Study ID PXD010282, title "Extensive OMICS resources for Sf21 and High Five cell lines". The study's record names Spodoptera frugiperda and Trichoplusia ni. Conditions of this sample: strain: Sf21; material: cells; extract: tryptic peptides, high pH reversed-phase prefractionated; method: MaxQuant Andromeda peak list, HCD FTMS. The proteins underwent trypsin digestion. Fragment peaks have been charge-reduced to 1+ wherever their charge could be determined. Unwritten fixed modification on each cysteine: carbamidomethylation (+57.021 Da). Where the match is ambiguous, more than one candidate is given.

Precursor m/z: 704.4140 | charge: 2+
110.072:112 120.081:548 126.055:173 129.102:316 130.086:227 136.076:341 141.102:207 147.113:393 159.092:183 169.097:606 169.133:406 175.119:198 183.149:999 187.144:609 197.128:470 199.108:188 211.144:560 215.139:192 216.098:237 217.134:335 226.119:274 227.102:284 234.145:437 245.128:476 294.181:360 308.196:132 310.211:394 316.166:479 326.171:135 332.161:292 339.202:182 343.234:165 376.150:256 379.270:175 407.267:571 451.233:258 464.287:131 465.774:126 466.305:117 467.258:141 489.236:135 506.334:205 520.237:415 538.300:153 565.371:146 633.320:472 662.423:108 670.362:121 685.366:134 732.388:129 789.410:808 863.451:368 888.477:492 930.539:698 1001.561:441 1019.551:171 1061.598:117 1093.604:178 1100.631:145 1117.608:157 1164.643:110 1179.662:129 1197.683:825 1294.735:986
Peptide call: LPPVLVGVLGNDSK
Reliability: 99%
Calculated monoisotopic mass: 1406.8133 Da; Error: +0.1 ppm; Bond coverage: 11 of 13; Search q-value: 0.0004; Measured neutral mass: 1406.813 Da; Stretches of unproven order: G10-D12
Marked peaks:
183.149  a2
1294.735  y13
1197.683  y12
789.410  y8
407.267  b4
211.144  b2
888.477  y9
633.320  y6
197.128  int PV
1001.561  y10
234.145  y2
520.237  y5
169.133  int PV-CO
310.211  int PVL
147.113  y1
294.181  int PPV
129.102  y1-H2O
130.086  y1-NH3
506.334  int PPVLV
379.270  a4
565.371  int PVLVGV
1100.631  y11
308.196  b3
732.388  y7
466.305  int PVLVG